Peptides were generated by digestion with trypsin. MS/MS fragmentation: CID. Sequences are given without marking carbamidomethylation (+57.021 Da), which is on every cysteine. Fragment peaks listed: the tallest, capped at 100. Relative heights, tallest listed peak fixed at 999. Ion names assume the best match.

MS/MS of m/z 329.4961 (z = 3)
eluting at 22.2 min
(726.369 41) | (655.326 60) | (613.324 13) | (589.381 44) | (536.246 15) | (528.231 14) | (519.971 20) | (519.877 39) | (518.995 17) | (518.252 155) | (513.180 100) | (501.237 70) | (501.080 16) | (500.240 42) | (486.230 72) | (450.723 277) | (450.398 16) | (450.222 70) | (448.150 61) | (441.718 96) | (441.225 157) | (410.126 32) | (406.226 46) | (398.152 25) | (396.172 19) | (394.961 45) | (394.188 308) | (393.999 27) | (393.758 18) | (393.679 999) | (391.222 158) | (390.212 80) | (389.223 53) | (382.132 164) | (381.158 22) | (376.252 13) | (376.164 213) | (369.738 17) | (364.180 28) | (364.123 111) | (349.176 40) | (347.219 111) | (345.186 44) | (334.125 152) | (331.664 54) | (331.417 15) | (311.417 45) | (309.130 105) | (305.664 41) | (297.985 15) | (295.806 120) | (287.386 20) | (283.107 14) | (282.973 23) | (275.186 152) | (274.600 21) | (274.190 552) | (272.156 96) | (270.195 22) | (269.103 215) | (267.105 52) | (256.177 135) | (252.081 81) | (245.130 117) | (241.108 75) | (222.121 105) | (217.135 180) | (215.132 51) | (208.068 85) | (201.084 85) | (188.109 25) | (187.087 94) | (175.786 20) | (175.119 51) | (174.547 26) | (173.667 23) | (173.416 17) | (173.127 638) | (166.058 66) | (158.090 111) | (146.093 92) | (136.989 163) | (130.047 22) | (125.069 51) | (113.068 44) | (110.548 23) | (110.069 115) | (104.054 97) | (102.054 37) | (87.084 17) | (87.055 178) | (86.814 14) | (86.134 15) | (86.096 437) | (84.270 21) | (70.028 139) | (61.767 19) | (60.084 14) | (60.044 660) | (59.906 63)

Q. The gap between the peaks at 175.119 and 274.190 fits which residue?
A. The interval measures 99.071 and matches valine (V), residue mass 99.068.

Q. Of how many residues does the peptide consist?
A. Its length is 8 residues.

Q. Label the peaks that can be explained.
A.
m/z 175.119: y1 +R
m/z 274.190: y2 +V
m/z 518.252: y4 +ED
m/z 655.326: y5 +H
m/z 393.679: y6++ +M
m/z 450.222: y7++ +L
m/z 158.090: y1-NH3
m/z 256.177: y2-H2O
m/z 500.240: y4-H2O
m/z 501.237: y4-NH3
m/z 441.225: y7-H2O++
m/z 441.718: y7-NH3++
m/z 60.044: a1
m/z 173.127: a2
m/z 217.135: LM-CO internal
m/z 245.130: LM internal
m/z 364.123: HED-H2O internal
m/z 382.132: HED internal
m/z 86.096: immonium L/I
m/z 102.054: immonium E
m/z 104.054: immonium M
m/z 110.069: immonium H

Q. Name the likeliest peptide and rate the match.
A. SLMHEDVR [0.99]

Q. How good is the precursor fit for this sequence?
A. A theoretical m/z of 329.4956 puts the error at +1.4 ppm.

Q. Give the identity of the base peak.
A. That's y6++ at m/z 393.679, in other words the last 6 residues (MHEDVR), charge 2+.

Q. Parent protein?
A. PTS fructose transporter subunit IIA (ptsA, I3R4V9), residues 126 to 133.